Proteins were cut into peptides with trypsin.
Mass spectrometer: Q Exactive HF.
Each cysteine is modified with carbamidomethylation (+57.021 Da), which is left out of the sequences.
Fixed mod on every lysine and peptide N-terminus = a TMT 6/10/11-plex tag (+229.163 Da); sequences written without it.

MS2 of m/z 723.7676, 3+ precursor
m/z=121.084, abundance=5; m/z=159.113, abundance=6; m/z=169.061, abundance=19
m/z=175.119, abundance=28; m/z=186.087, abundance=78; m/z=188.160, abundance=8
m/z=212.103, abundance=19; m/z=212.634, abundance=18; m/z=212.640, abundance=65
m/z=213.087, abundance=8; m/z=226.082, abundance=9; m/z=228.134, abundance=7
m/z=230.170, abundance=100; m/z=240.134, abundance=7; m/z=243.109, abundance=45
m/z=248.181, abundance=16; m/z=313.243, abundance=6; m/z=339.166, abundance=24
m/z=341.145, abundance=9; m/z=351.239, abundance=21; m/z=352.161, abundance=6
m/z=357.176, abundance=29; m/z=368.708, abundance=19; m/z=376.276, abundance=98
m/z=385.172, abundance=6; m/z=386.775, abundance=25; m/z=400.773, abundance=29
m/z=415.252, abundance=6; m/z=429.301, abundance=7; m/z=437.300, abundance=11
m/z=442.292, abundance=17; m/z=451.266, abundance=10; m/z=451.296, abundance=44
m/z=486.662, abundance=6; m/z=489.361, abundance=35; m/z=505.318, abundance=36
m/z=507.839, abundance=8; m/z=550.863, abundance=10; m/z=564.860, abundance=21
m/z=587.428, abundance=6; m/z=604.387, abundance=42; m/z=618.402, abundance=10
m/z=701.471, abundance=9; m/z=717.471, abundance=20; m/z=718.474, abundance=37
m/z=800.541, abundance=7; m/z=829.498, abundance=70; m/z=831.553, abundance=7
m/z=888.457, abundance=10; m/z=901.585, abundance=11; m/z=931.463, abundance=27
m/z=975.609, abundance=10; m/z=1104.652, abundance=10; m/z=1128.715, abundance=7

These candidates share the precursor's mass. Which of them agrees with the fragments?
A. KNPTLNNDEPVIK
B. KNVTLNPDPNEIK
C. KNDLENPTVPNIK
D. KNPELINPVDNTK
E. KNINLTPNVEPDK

Answer: B
Matched b and y ions stand at 5 for A, 15 for B, 5 for C, 4 for D and 4 for E.

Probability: 99%
Annotated peaks: 230.170 is intact tag | 339.166 is int(NEI-H2O) | 341.145 is int(PNE) | 351.239 is b2^2 | 357.176 is int(NEI) | 376.276 is y1 | 400.773 is b3^2 | 415.252 is y5^2 | 442.292 is b4-H2O^2 | 451.296 is b4^2 | 489.361 is y2 | 507.839 is b5^2 | 564.860 is b6^2 | 587.428 is b1 | 604.387 is b7-H2O^2 | 618.402 is y3 | 701.471 is b2 | 800.541 is b3 | 829.498 is y5 | 901.585 is b4 | 1128.715 is b6